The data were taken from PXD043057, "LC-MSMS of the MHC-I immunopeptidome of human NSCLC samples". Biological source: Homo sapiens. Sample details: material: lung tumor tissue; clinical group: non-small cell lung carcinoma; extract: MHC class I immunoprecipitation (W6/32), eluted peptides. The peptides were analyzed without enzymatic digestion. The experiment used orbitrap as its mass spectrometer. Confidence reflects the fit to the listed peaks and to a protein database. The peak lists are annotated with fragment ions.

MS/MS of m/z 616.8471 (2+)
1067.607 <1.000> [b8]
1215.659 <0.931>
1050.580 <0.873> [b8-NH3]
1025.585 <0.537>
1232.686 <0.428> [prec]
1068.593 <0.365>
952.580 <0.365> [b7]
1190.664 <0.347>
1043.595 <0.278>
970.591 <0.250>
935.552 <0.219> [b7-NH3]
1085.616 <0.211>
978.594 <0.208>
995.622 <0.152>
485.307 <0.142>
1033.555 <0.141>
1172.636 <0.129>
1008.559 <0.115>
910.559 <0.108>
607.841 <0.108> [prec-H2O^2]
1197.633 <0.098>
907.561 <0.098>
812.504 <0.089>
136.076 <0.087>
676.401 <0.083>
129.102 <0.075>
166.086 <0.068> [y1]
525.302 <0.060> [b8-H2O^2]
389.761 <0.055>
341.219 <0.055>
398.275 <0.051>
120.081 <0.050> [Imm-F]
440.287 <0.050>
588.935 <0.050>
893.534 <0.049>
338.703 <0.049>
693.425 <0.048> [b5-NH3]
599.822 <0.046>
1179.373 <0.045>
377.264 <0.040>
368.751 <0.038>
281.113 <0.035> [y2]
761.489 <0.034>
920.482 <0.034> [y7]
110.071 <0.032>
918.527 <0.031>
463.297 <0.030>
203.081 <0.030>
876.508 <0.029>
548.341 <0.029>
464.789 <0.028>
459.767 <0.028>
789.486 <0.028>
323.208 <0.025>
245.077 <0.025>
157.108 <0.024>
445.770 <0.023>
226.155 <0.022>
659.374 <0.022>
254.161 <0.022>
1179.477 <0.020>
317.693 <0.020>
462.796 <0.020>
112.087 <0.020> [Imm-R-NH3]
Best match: RRRLQIEDF (0.85)
Theoretical neutral mass: 1231.6786 Da
Precursor error: +0.9 ppm
Protein match: NADH dehydrogenase [ubiquinone] 1 alpha subcomplex subunit 13 (NDUFA13, Q9P0J0)
Residues: 57-65
Taxon: Homo sapiens
Observed mass: 1231.680 Da